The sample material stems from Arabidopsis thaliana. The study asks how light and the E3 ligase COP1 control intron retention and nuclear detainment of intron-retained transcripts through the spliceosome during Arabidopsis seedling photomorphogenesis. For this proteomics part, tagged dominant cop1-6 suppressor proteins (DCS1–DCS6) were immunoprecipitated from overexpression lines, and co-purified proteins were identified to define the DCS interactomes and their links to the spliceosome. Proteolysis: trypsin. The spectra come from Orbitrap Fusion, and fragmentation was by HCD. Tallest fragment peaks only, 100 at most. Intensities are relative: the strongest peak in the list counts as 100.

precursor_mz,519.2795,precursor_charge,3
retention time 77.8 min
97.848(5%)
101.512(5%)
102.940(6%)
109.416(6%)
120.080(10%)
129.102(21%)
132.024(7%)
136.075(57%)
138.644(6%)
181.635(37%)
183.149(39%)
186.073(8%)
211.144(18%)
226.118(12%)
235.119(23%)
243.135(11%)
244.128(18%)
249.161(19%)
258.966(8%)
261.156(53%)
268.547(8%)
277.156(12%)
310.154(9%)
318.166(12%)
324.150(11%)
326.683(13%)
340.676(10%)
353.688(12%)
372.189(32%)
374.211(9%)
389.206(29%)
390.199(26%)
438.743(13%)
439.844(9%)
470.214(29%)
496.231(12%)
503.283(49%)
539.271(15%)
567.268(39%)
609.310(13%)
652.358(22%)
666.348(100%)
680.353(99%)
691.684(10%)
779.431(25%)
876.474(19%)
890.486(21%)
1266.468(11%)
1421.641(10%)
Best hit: IPHFNAPIYLENK
How sure: very strong, 99%
Monoisotopic mass: 1554.8195 Da | Error: -1.8 ppm | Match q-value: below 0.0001 | Observed mass: 1554.817 Da
Annotated peaks: 120.080 immonium F, 129.102 y1-H2O, 136.075 immonium Y, 183.149 a2, 211.144 b2, 235.119 internal PH, 243.135 y4-H2O++, 244.128 y2-NH3, 249.161 internal IY-CO, 261.156 y2, 277.156 internal IY, 340.676 b6++, 372.189 y3-H2O, 389.206 b7++, 390.199 y3, 438.743 y7++, 470.214 internal HFNA, 496.231 internal PHFN, 503.283 y4, 567.268 internal PHFNA, 609.310 b5, 652.358 a6, 666.348 y5, 680.353 b6, 779.431 y6, 876.474 y7, 890.486 b8